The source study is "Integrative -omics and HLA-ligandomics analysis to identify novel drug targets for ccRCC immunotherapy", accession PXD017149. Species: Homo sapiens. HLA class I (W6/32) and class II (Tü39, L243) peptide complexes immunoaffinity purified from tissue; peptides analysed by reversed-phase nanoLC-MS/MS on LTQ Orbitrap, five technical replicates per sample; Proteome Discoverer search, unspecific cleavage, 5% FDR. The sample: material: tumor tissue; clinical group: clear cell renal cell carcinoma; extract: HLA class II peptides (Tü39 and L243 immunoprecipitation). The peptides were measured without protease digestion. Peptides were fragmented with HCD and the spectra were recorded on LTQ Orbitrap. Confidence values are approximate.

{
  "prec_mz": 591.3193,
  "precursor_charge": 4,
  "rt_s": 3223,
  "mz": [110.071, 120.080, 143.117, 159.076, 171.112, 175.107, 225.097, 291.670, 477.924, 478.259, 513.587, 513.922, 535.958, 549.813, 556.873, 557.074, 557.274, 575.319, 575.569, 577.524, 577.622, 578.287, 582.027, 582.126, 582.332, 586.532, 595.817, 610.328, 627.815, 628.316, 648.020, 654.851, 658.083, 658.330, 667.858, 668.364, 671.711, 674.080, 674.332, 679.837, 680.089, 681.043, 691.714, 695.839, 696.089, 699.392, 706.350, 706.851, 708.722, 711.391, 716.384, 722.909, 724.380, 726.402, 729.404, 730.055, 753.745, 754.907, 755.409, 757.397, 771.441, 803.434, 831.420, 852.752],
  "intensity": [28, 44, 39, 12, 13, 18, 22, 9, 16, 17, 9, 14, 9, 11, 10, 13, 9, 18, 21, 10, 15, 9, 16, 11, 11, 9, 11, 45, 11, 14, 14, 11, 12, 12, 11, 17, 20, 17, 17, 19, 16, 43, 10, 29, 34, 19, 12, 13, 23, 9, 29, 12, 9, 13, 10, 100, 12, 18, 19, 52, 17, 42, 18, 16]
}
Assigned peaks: 175.107 [y2 +VG] | 654.851 [y12++] | 711.391 [y13++ +I] | 754.907 [y14++ +S] | 803.434 [y15++ +P] | 535.958 [y15+++] | 610.328 [b6] | 757.397 [b7 +F] | 648.020 [b18+++] | 681.043 [b19+++ +V] | 730.055 [b20+++ +M(+15.99)] | 722.909 [y14-CH4SO++] | 159.076 [a2] | 582.332 [a6] | 729.404 [a7] | 575.319 [prec-CH4SO++++] | 110.071 [Imm-H] | 120.080 [Imm-F] | 575.569 [prec-CH4SO++++ isotope] | 755.409 [y14++ isotope]
Proposed peptide: DAPRAVFPSIVGRPRHQGVM(+15.99)VG
Match probability: 90%
Matched intensity: 44%
Bond coverage: 8 of 21
Observed mass: 2361.248 Da
Residues whose order the peaks leave open: D1-V6, V11-G18, V21-G22